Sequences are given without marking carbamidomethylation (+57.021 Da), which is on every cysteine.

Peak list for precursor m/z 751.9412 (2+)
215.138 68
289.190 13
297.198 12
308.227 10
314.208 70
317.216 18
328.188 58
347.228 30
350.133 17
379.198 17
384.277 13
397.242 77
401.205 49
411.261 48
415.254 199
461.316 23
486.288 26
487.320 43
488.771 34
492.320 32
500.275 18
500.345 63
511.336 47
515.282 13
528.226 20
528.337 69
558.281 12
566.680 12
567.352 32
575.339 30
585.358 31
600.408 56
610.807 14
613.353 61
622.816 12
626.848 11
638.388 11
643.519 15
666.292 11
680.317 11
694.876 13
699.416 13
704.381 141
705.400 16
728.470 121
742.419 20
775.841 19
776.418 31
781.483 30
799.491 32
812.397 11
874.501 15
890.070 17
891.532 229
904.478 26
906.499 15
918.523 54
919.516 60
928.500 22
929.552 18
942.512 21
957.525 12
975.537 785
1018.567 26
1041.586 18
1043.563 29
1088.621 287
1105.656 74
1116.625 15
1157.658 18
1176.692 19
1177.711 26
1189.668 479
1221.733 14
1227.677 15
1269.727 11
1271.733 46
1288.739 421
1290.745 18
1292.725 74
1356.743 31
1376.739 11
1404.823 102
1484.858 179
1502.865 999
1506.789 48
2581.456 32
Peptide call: TLVTLGK(+86.04)EDLSIK (prob. 90%)
Elemental formula: C67H119N15O23; Monoisotopic mass: 1501.8603 Da; Precursor error: +5.0 ppm; Explained intensity: 66%; Cleavages seen: 10 of 12; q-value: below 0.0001; From protein: [Pyruvate dehydrogenase (acetyl-transferring)] kinase isozyme 3, mitochondrial (Pdk3, Q922H2); Organism: Mus musculus; Stretches of unproven order: T1-L2, S11-I12
Ion assignments: precursor (1502.865), y(8) (975.537), y(10) (1189.668), y(11) (1288.739), y(9) (1088.621), b(4) (415.254), y(6) (704.381), b(4)-H2O (397.242), b(3) (314.208), b(5) (528.337), b(2) (215.138), a(5) (500.345), y(7) (918.523), internal GK(+86.04)E (401.205), b(7) (799.491), b(6)-H2O (567.352), b(6) (585.358), b(12) (1356.743), y(5) (575.339), y(3) (347.228), b(7)-H2O (781.483), b(9) (1043.563), internal TLGK(+86.04) (486.288), y(8)-H2O (957.525)

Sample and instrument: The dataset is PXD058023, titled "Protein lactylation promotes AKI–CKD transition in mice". The sample material stems from Mus musculus. Recorded for this sample: material: kidney. Proteins were digested with trypsin. Data acquired on timsTOF Pro. Where isotope peaks gave a fragment's charge, it was converted to its singly charged m/z.